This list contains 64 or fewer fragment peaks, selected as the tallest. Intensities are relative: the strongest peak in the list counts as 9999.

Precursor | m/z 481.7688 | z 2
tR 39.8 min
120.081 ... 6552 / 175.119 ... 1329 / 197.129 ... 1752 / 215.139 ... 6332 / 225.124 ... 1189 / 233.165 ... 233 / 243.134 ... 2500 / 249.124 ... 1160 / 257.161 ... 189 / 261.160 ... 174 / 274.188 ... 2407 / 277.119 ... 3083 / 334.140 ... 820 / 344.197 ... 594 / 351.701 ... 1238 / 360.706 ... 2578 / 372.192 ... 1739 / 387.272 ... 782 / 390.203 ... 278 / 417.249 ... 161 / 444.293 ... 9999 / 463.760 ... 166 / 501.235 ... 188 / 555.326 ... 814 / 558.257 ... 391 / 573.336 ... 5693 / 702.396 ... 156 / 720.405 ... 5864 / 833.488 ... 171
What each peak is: y4+ = 444.293 | imm(F) = 120.081 | a2+ = 215.139 | y6+ = 720.405 | y5+ = 573.336 | internal FE = 277.119 | y6++ = 360.706 | b2+ = 243.134 | y2+ = 274.188 | b3-H2O+ = 372.192 | y1+ = 175.119 | y6-H2O++ = 351.701 | b2-H2O+ = 225.124 | internal FE-CO = 249.124 | internal FEG = 334.140 | y5-H2O+ = 555.326 | y3+ = 387.272 | b5-H2O+ = 558.257 | b3+ = 390.203 | internal LF-CO = 233.165 | y2-NH3+ = 257.161 | b4-H2O+ = 501.235 | internal LF = 261.160 | y7+ = 833.488 | y7++ = 417.249 | y6-H2O+ = 702.396
What it could be:
  ELFEGIVR (99%)
Monoisotopic mass: 961.5233 Da
Mass error: -0.2 ppm
Intensity explained: 96%
Bond coverage: 7 of 7
Neutral mass: 961.523 Da

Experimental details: Sample details: run type: standard. Frag. method: HCD. These are synthetic peptides, not a digest.